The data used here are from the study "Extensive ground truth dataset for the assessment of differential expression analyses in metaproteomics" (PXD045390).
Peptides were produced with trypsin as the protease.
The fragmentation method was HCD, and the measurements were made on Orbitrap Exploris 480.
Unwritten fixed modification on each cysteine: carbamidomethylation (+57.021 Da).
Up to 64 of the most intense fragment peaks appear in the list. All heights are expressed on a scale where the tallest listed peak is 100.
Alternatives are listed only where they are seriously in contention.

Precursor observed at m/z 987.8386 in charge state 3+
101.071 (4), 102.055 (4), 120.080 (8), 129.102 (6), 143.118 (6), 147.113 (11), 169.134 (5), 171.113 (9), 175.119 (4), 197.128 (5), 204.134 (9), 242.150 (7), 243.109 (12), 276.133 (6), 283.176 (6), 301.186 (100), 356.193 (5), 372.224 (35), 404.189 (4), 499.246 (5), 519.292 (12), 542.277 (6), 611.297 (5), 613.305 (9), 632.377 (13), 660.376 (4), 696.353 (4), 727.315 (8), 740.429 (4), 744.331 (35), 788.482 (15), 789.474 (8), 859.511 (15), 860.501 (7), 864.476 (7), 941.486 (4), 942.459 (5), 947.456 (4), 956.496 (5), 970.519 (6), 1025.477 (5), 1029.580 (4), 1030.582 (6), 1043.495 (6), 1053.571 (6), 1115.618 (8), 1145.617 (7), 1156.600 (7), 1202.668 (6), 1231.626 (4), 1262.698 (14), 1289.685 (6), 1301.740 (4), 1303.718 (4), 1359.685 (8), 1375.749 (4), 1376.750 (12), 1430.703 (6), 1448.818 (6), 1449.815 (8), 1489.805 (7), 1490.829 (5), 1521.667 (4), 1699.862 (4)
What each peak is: y3 at 301.186; y4 at 372.224; b8 at 744.331; y9 at 859.511; y12 at 1262.698; y6 at 632.377; y5 at 519.292; internal GAN at 243.109; y1 at 147.113; y2 at 204.134; b2 at 171.113; b8-NH3 at 727.315; imm(F) at 120.080; y11 at 1115.618; b3 at 242.150; y1-H2O at 129.102; internal FQ at 276.133; y3-H2O at 283.176; a2 at 143.118; b6 at 499.246; internal QAGV at 356.193; b11-H2O at 1025.477; imm(Q) at 101.071; internal FQQ at 404.189; imm(E) at 102.055
Match: AVAEGANMPTTIEATELFQQAGVLFAPGK, 99%
Chemical formula: C132H209N33O42S
Share of listed intensity explained: 60%
Bonds covered: 13 of 28
Protein: NADP-specific glutamate dehydrogenase (gdhA, P00370)
Location: 342-370
Neutral mass: 2960.494 Da